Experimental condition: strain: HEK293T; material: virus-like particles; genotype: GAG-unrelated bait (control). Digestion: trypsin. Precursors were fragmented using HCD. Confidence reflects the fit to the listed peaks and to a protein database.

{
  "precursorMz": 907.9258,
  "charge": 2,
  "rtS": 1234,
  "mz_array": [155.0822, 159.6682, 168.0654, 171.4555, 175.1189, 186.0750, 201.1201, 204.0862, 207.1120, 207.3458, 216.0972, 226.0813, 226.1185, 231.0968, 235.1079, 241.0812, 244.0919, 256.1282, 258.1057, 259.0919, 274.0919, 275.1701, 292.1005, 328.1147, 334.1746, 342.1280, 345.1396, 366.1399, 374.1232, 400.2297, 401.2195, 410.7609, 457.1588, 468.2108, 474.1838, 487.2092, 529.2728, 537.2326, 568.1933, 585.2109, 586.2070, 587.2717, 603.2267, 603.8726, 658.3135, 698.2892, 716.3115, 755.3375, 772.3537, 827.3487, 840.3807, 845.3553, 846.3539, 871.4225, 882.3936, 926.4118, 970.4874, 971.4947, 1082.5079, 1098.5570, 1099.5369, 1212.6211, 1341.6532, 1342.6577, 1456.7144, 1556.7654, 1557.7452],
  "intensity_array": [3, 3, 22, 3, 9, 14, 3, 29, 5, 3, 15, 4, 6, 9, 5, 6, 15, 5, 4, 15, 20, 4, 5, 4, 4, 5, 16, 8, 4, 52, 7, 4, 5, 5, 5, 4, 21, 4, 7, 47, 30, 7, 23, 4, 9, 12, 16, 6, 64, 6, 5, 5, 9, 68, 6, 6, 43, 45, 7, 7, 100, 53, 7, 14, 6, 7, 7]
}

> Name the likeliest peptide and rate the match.
EETNEIQ[+0.9840]VVNEEPQR [confident]

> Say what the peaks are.
  175.1189 y1
  400.2297 y3
  529.2728 y4
  658.3135 y5
  772.3537 y6
  871.4225 y7
  970.4874 y8
  1099.5369 y9
  1212.6211 y10
  1341.6532 y11
  1556.7654 y13
  259.0919 b2
  474.1838 b4
  603.2267 b5
  716.3115 b6
  845.3553 b7
  755.3375 y6-NH3
  1082.5079 y9-NH3
  241.0812 b2-H2O
  342.1280 b3-H2O
  457.1588 b4-NH3
  585.2109 b5-H2O
  586.2070 b5-NH3
  698.2892 b6-H2O
  827.3487 b7-H2O
  926.4118 b8-H2O
  231.0968 a2
  216.0972 int. TN
  226.0813 int. NE-H2O
  226.1185 int. PQ
  244.0919 int. NE
  345.1396 int. ETN
  971.4947 y8 13C

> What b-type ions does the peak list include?
b2, b4, b5, b6 and b7.

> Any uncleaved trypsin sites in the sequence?
Zero.

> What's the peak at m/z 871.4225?
What appears at m/z 871.4225 is y7, namely the last 7 residues (VNEEPQR), charge 1+.

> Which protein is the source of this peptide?
Golgi membrane protein 1 (GOLM1, Q8NBJ4), residues 253 to 267.